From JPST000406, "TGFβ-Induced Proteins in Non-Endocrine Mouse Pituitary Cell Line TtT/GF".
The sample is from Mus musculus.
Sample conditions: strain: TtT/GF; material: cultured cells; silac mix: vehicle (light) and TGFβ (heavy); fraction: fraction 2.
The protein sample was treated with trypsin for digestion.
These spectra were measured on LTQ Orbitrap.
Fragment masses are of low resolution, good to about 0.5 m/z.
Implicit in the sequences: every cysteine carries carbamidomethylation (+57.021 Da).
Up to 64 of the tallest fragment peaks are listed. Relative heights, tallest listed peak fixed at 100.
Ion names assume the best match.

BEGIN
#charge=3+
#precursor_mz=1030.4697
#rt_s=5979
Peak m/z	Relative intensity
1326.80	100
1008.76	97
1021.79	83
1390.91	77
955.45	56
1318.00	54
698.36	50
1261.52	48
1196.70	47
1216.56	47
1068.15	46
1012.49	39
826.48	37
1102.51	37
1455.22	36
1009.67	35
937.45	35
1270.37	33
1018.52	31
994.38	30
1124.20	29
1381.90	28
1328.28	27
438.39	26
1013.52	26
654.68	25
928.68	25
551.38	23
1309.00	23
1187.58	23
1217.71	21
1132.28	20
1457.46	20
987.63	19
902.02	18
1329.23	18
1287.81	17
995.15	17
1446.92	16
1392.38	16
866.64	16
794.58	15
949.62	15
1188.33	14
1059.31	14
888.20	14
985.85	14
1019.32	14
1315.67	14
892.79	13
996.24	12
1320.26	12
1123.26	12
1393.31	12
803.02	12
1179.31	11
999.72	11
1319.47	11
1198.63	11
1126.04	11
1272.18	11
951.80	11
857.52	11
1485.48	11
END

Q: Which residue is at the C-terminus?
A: Residue: arginine (R).

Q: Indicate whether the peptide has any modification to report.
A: Yep: a heavy SILAC label on R26.

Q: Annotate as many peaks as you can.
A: 551.38 is y4, 698.36 is y5 +F, 826.48 is y6 +Q, 955.45 is y7 +E, 1102.51 is y8 +F, 1216.56 is y9 +N, 803.02 is y13(2+), 888.20 is y15(2+) +GI, 1315.67 is b11, 866.64 is b15(2+), 902.02 is b16(2+) +A, 937.45 is b17(2+) +A, 994.38 is b18(2+) +N, 1068.15 is b19(2+) +F, 1196.70 is b21(2+) +EQ, 1270.37 is b22(2+) +F, 1326.80 is b23(2+) +L, 1390.91 is b24(2+) +Q, 1455.22 is b25(2+) +E, 1198.63 is y9-18, 857.52 is b15-18(2+), 1187.58 is b21-18(2+), 438.39 is b7(2+) or y3, 1217.71 is y9 M+1

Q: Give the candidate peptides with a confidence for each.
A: FTLDCTHPVEDGIMDAANFEQFLQER[Label:13C(6)] (near certain)

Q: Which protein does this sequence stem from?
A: Large ribosomal subunit protein eL22 (Rpl22, P67984), residues 21 to 46.